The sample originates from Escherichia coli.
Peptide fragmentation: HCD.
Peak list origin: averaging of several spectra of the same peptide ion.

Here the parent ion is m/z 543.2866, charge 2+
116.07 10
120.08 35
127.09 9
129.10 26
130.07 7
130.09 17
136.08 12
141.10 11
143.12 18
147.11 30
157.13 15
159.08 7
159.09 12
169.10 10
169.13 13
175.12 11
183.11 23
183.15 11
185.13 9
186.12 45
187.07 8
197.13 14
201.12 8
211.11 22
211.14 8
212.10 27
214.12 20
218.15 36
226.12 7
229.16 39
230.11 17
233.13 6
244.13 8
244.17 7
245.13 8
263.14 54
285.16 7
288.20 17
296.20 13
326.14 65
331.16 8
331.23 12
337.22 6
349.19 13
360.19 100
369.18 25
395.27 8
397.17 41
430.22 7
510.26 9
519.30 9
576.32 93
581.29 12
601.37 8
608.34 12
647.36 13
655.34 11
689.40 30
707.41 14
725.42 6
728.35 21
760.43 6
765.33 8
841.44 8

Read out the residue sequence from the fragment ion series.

The uncharged mass of the precursor at m/z 543.2866 (2+) is 1084.559 Da.

The y series is read from the C-terminus and starts from water plus a proton (19.018):
y1 147.11: +128.09 = K
y2 218.15: +71.04 = A
y3 349.19: +131.04 = M
y5 519.30: +170.11 = tentatively A + V, or G + L/I, order unknown
y6 576.32: +57.02 = G
y7 689.40: +113.08 = L/I
Taking the last y ion from MH+ leaves 396.17 = an unresolved gap

b ladder as read from the N-terminus, with a proton (1.007) as the base:
b? 211.11: +210.10 = an unresolved gap
b? 326.14: +115.03 = D
b? 397.17: +71.03 = A
b? 510.26: +113.09 = L/I

Combined: <210.10>DALG<170.11>MAK. These steps give only the mass of each gap. L is written for L/I.

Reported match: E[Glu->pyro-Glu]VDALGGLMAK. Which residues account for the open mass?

210.10 Da is E[Glu->pyro-Glu]V, whose residues add up to 210.100.
170.11 Da is GL, whose residues add up to 170.106.
Calculated mass 1084.559 Da; observed 1084.559 Da.

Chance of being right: 99%
Labelled peaks:
- y1, 147.11
- y2, 218.15
- y3, 349.19
- y5, 519.30
- y6, 576.32
- y7, 689.40
- b2, 211.11
- b3, 326.14
- b4, 397.17
- b5, 510.26
- y1-H2O, 129.10
- y1-NH3, 130.09
- y2-NH3, 201.12
- a2, 183.11
- a4, 369.18